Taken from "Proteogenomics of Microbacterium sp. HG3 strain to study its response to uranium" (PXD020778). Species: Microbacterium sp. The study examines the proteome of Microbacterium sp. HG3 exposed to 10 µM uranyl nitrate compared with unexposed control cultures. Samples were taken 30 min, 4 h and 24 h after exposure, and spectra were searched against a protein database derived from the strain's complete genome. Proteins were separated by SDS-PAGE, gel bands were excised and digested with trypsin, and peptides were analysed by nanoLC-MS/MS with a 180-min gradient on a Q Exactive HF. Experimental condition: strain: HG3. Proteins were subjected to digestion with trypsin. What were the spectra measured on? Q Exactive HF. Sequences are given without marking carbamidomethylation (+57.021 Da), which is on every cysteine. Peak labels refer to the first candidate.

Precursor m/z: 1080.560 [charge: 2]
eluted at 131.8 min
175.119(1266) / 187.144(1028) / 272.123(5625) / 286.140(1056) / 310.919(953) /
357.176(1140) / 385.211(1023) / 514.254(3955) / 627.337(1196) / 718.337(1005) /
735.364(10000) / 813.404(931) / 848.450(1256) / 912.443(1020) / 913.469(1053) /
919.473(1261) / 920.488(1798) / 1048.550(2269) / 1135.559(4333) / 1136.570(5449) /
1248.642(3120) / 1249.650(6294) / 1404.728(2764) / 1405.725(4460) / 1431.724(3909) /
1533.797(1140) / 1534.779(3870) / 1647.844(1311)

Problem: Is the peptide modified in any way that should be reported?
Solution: No modification to report.

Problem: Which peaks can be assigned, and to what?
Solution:
175.12 → y_1+
272.12 → b_3+
286.14 → internal EGV
385.21 → b_4+
514.25 → b_5+
627.34 → b_6+
718.34 → y_6-NH3+
735.36 → y_6+
813.40 → b_8+
848.45 → y_7+
919.47 → y_8+
1135.56 → y_10+
1136.57 → y_10+ M+1
1248.64 → y_11+
1404.73 → y_13+
1405.73 → y_13+ M+1
1533.80 → y_14+

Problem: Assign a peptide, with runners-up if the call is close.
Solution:
1. DGVIEIEGVISEALPNAMFR (probable)

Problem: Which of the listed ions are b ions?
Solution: b3, b4, b5, b6 and b8.

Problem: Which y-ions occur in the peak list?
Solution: y1, y6, y7, y8, y10, y11, y13 and y14.

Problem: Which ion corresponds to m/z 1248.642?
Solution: The peak at m/z 1248.642 comes from y_11+, that is, the last 11 residues (ISEALPNAMFR), charge 1+.